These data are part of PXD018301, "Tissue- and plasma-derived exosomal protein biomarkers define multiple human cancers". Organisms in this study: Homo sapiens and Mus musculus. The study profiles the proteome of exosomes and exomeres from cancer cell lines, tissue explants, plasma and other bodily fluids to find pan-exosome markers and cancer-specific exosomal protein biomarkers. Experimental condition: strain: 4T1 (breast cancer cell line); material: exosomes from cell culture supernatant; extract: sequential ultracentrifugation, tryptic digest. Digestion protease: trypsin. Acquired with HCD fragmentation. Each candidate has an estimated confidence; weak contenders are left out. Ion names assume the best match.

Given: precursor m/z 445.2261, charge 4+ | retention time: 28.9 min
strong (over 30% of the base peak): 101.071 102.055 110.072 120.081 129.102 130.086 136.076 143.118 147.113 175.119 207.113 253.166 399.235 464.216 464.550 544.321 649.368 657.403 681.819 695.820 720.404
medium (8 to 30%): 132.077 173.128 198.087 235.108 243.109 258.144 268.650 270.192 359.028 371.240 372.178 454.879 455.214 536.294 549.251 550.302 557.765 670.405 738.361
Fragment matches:
| m/z | ion |
|---|---|
| 147.113 | y1 |
| 270.192 | b2 |
| 399.235 | b3 |
| 536.294 | b4 |
| 268.650 | b4++ |
| 557.765 | b8++ |
| 372.178 | b8+++ |
| 695.820 | b10++ |
| 464.216 | b10+++ |
| 129.102 | y1-H2O |
| 130.086 | y1-NH3 |
| 258.144 | y2-NH3 |
| 681.819 | y10-NH3++ |
| 253.166 | b2-NH3 |
| 549.251 | b8-NH3++ |
| 371.240 | a3 |
| 101.071 | Imm-Q |
| 102.055 | Imm-E |
| 110.072 | Imm-H |
| 120.081 | Imm-F |
| 464.550 | b10+++ isotope |
Candidate: RLEHFC[Carbamidomethyl]RDFELQK, probability 99%
Elemental formula: C78H120N24O22S
Calculated monoisotopic mass: 1776.8730 Da
Share of listed intensity explained: 59%
Source protein: FERM, ARHGEF and pleckstrin domain-containing protein 1 (Farp1, F8VPU2)
Protein positions: 663-675
Organism: Mus musculus
Observed mass: 1776.875 Da